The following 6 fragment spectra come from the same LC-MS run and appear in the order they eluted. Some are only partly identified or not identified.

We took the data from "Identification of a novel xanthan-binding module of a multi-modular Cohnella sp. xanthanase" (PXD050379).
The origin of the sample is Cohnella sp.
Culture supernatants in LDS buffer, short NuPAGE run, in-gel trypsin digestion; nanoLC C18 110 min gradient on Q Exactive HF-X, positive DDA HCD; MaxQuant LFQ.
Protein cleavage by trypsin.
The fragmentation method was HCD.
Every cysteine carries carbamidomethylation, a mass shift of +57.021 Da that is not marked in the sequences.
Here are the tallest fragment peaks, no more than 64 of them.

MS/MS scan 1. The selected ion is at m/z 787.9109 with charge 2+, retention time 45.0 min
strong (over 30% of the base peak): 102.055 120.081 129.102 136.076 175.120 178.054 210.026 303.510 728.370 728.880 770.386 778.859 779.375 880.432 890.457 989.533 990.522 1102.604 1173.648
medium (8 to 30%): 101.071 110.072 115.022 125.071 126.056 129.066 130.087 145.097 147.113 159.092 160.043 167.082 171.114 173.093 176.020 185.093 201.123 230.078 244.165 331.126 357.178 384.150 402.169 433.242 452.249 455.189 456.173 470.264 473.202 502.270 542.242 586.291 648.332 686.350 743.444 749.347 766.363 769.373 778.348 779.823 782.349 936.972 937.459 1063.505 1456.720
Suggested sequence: TN[Deamidated]NAAIVELSQTANK (confidence 80%); or TNN[Deamidated]AAIVELSQTANK (confidence 20%)
Localization is not certain.
Fragment annotation for the first candidate: 147.113 [y1]; 433.242 [y4]; 648.332 [y6]; 890.457 [y8]; 989.533 [y9]; 1102.604 [y10]; 1173.648 [y11]; 331.126 [b3]; 402.169 [b4]; 473.202 [b5]; 586.291 [b6]; 129.102 [y1-H2O]; 130.087 [y1-NH3]; 1456.720 [y14-NH3]; 728.370 [y14-H2O++]; 728.880 [y14-NH3++]; 384.150 [b4-H2O]; 455.189 [b5-H2O]; 456.173 [b5-NH3]; 101.071 [imm. Q]; 102.055 [imm. E]

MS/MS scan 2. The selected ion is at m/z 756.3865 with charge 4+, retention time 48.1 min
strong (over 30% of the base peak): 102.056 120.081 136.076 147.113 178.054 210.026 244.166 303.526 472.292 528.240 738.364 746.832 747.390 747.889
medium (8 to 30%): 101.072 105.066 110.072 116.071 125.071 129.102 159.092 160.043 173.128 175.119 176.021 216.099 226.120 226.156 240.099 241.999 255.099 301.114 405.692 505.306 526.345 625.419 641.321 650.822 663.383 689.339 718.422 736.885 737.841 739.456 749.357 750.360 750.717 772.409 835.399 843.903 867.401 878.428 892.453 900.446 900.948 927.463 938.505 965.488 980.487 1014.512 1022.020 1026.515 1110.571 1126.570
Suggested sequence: PSQTNPQGGIIEQEAPIHVSNVMHVDPK (confidence 90%)
PTMs: none
Mass error: +6.3 ppm
Fragment annotation: 147.113 [y1]; 244.166 [y2]; 1026.515 [y9]; 736.885 [y13++]; 772.409 [y14++]; 900.948 [y16++]; 965.488 [y17++]; 1022.020 [y18++]; 528.240 [b5]; 867.401 [b9]; 980.487 [b10]; 129.102 [y1-H2O]; 226.156 [y2-H2O]; 892.453 [y16-NH3++]; 1126.570 [y21-H2O++]; 101.072 [imm. Q]; 102.056 [imm. E]; 110.072 [imm. H]

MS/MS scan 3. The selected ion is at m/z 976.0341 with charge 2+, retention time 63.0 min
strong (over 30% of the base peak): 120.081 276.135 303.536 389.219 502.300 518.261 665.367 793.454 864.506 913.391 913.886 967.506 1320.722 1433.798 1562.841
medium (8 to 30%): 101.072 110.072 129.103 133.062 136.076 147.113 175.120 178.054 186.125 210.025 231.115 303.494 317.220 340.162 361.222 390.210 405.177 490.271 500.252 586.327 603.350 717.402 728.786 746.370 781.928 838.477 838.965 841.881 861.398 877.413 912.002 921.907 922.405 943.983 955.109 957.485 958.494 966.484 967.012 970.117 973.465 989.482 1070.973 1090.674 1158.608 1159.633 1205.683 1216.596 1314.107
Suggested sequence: no confident match

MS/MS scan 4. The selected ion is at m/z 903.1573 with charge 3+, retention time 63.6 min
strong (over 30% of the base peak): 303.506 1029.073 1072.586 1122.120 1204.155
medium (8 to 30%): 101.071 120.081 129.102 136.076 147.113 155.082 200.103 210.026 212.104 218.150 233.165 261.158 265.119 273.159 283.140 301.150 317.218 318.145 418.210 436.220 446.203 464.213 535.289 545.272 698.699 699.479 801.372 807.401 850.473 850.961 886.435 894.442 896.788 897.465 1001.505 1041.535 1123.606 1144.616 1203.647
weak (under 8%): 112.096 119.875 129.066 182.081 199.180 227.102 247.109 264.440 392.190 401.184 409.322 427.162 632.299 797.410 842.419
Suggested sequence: AGATYVSPFLGRLDDISEDGVLLVAK at M+1 (confidence 90%)
PTMs: none
Fragment annotation: 147.113 [y1]; 218.150 [y2]; 317.218 [y3]; 699.479 [y7]; 850.473 [y16++]; 1029.073 [y19++]; 1072.586 [y20++]; 1122.120 [y21++]; 1203.647 [y22++]; 129.066 [b2]; 200.103 [b3]; 301.150 [b4]; 464.213 [b5]; 894.442 [b9]; 129.102 [y1-H2O]; 283.140 [b4-H2O]; 446.203 [b5-H2O]; 545.272 [b6-H2O]; 632.299 [b7-H2O]; 101.071 [a2]; 273.159 [a4]; 436.220 [a5]; 233.165 [FL-CO internal]; 247.109 [TY-H2O internal]; 261.158 [FL internal]; 265.119 [TY internal]; 120.081 [imm. F]; 136.076 [imm. Y]; 1204.155 [y22++ isotope]

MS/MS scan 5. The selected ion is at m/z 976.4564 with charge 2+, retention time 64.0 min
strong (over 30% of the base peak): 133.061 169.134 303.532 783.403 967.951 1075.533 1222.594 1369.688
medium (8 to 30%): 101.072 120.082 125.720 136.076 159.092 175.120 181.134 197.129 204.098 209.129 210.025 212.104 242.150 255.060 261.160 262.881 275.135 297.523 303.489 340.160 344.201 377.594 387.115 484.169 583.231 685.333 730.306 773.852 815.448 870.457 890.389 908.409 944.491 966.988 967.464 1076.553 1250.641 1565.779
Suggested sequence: [Acetyl]-DNDPVFFMEHLNLYR (confidence 70%)
Fragment annotation: 175.120 [y1]; 815.448 [y6]; 944.491 [y7]; 1075.533 [y8]; 1222.594 [y9]; 1369.688 [y10]; 685.333 [y10++]; 1565.779 [y12]; 783.403 [y12++]; 387.115 [b3]; 484.169 [b4]; 583.231 [b5]; 730.306 [b6]; 255.060 [b2-NH3]; 967.464 [prec-H2O++]; 967.951 [prec-NH3++]; 169.134 [PV-CO internal]; 197.129 [PV internal]; 120.082 [imm. F]; 136.076 [imm. Y]

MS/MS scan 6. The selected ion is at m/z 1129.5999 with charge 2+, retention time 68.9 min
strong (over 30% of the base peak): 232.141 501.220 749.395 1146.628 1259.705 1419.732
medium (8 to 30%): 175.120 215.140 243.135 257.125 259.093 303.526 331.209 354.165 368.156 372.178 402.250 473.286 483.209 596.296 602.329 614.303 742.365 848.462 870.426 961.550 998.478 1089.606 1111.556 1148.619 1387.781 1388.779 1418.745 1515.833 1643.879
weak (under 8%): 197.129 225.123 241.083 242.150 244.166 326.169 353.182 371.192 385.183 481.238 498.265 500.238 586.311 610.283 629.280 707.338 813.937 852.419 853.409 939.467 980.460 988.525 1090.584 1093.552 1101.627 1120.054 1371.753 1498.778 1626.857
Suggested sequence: EIEEIQQQIGQLVFEAAVGR at M+1 (confidence 99%)
PTMs: none
Fragment annotation: 175.120 [y1]; 232.141 [y2]; 331.209 [y3]; 402.250 [y4]; 473.286 [y5]; 602.329 [y6]; 749.395 [y7]; 848.462 [y8]; 961.550 [y9]; 1089.606 [y10]; 1146.628 [y11]; 1259.705 [y12]; 1387.781 [y13]; 1515.833 [y14]; 1643.879 [y15]; 243.135 [b2]; 372.178 [b3]; 501.220 [b4]; 614.303 [b5]; 742.365 [b6]; 870.426 [b7]; 998.478 [b8]; 1111.556 [b9]; 1626.857 [y15-NH3]; 813.937 [y15-NH3++]; 225.123 [b2-H2O]; 354.165 [b3-H2O]; 483.209 [b4-H2O]; 596.296 [b5-H2O]; 852.419 [b7-H2O]; 980.460 [b8-H2O]; 1093.552 [b9-H2O]; 215.140 [a2]; 586.311 [a5]; 241.083 [EE-H2O internal]; 242.150 [IQ internal]; 257.125 [QQ internal]; 259.093 [EE internal]; 353.182 [EIQ-H2O internal]; 371.192 [EIQ internal]; 385.183 [QQQ internal]; 498.265 [IQQQ internal]; 500.238 [EEIQ internal]; 1388.779 [y13 isotope]